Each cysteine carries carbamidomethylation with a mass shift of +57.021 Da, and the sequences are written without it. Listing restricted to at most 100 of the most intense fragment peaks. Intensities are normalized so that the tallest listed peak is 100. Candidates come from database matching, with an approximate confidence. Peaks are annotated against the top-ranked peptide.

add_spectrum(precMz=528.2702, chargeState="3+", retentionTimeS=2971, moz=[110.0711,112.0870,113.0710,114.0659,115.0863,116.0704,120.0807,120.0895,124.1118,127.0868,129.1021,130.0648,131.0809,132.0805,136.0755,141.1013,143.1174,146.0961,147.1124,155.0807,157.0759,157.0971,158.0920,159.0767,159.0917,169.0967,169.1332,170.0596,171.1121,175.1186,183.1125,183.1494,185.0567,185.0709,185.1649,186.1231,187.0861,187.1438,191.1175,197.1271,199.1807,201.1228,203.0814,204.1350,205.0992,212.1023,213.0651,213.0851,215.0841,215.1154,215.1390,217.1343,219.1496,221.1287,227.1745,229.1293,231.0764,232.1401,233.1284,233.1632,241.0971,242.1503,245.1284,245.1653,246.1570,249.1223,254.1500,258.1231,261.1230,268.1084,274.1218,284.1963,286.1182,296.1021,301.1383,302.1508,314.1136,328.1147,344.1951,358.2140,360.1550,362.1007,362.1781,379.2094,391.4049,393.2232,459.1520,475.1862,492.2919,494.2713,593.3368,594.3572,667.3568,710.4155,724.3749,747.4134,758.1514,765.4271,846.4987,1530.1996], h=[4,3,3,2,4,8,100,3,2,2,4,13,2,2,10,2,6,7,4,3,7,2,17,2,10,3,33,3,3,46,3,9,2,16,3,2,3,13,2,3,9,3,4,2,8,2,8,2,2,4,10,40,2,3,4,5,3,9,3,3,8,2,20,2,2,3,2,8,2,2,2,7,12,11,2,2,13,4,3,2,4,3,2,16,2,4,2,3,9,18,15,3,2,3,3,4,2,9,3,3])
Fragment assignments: 175.1186 is y1 +R, 246.1570 is y2 +A, 393.2232 is y3 +F, 494.2713 is y4 +T, 765.4271 is y7 +GTI, 245.1284 is b2 +IM, 360.1550 is b3 +D, 475.1862 is b4 +D, 158.0920 is y1-NH3, 229.1293 is y2-NH3, 747.4134 is y7-H2O, 846.4987 is y8-H2O, 217.1343 is a2, 328.1147 is internal-DDP, 344.1951 is internal-PFV, 362.1007 is internal-MDD, 459.1520 is internal-MDDP, 112.0870 is immonium R-NH3, 120.0807 is immonium F
Suggested sequence: IMDDPFVGTITFAR
Certainty: 99%
Modified residues: none | Precursor mass error: +1.7 ppm | Bonds covered: 8 of 13 | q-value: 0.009 | Observed mass: 1581.789 Da

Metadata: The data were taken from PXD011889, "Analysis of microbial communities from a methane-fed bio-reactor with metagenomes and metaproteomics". Sample details: organism: bioreactor microbial community (Methylocystis, Pseudoxanthomonas, Meiothermus); treatment: methane with selenate as electron acceptor. The proteins underwent trypsin digestion. Instrument = Q Exactive Plus; fragmentation = HCD.